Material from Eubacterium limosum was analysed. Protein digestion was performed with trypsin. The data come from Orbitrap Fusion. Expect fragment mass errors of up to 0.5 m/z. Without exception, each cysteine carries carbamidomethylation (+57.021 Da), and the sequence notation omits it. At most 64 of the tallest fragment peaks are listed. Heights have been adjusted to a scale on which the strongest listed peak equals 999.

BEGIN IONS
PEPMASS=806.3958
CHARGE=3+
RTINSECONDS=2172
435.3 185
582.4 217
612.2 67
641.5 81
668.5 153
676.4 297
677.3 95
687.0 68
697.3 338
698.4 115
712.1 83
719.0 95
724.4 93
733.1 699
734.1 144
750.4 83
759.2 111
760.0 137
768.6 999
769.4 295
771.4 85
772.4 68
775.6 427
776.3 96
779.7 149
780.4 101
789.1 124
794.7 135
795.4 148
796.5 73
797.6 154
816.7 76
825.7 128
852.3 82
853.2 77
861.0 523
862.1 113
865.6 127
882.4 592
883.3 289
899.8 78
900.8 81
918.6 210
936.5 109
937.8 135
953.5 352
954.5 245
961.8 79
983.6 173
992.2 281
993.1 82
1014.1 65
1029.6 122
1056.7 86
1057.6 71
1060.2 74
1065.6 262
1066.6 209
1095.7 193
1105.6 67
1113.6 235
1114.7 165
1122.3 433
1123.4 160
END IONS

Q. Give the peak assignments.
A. {"435.3": "y3", "582.4": "y4", "697.3": "y5", "882.4": "y7", "953.5": "y8", "1066.6": "y9", "1060.2": "y19++", "1095.7": "y20++", "676.4": "b13++", "733.1": "b14++", "825.7": "b16++", "861.0": "b17++", "918.6": "b18++", "992.2": "b19++", "1065.6": "b20++", "1122.3": "b21++", "750.4": "y6-H2O", "936.5": "y8-NH3", "816.7": "b16-H2O++", "1056.7": "b20-H2O++", "768.6": "b15++ or y6", "698.4": "y5 isotope", "883.3": "y7 isotope", "954.5": "y8 isotope"}

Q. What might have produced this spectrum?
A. LNATDEEVHAAAELANADFFIR (very high)